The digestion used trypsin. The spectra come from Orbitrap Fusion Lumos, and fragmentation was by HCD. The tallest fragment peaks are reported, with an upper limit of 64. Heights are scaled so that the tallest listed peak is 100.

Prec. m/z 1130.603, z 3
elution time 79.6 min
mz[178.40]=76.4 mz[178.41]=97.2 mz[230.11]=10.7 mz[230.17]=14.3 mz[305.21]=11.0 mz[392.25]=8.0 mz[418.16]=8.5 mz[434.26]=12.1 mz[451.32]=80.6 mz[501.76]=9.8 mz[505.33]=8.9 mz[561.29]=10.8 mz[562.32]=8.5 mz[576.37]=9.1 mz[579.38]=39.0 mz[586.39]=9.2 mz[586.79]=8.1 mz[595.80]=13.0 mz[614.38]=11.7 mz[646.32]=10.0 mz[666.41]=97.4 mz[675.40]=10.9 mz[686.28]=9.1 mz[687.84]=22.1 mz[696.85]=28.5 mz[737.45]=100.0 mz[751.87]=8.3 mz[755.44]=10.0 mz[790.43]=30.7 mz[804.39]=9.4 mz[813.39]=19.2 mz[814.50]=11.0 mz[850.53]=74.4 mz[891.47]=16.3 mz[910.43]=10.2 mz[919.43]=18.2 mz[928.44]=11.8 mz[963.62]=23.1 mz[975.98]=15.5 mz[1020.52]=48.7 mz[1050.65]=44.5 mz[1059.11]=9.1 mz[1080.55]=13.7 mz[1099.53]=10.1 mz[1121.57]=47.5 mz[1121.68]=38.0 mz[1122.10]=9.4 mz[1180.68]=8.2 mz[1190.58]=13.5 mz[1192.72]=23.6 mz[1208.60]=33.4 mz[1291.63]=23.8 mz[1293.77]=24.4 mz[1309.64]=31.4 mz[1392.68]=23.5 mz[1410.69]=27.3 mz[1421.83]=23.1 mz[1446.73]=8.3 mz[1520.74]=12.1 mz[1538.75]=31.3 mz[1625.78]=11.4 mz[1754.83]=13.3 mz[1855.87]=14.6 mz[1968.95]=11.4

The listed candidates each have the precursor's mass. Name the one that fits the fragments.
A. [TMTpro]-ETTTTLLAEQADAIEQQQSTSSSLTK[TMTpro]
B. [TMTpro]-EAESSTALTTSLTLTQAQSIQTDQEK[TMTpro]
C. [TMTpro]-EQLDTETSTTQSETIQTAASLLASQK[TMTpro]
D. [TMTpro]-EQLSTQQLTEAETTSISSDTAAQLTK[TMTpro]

C

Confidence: firm
Peak assignments: y4 (737.45) | y3 (666.41) | y1 (451.32) | y5 (850.53) | b6 (1020.52) | b7 (1121.57) | y7 (1050.65) | y2 (579.38) | y8 (1121.68) | b8 (1208.60) | b9 (1309.64) | b11 (1538.75) | b4 (790.43) | b10 (1410.69) | y10 (1293.77) | b9-H2O (1291.63) | y9 (1192.72) | b10-H2O (1392.68) | y6 (963.62) | y11 (1421.83) | b5 (891.47) | b14 (1855.87) | b8-H2O (1190.58) | b13 (1754.83) | b1 (434.26) | b11-H2O (1520.74) | b15 (1968.95) | b12 (1625.78) | intact tag (305.21) | b3 (675.40) | int TQ (230.11) | b2 (562.32)